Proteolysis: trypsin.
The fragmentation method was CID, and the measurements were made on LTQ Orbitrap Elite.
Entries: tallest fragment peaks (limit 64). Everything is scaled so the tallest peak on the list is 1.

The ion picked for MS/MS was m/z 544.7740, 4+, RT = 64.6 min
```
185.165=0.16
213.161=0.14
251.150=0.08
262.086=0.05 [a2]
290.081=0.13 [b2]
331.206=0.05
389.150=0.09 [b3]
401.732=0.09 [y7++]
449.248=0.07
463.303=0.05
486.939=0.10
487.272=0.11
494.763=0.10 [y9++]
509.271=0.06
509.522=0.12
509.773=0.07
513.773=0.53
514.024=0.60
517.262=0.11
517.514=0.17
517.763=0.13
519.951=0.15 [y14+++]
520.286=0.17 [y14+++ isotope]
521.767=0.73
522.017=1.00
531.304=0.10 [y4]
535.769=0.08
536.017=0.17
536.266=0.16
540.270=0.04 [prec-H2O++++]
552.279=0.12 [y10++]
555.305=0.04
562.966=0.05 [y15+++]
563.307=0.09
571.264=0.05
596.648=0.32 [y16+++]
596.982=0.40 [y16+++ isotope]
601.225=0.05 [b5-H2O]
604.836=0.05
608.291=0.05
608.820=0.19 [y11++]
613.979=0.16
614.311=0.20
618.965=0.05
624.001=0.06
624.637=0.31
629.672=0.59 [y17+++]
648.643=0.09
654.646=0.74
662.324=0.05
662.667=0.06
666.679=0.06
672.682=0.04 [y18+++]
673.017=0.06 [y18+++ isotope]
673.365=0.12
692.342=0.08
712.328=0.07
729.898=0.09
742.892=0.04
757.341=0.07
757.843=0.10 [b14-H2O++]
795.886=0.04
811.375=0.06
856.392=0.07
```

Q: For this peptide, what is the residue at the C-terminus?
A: Lysine, symbol K.

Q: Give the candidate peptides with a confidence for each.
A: C[+57.0215]EVTEVNKLDGEASINNRK
Certainty: secure, 99%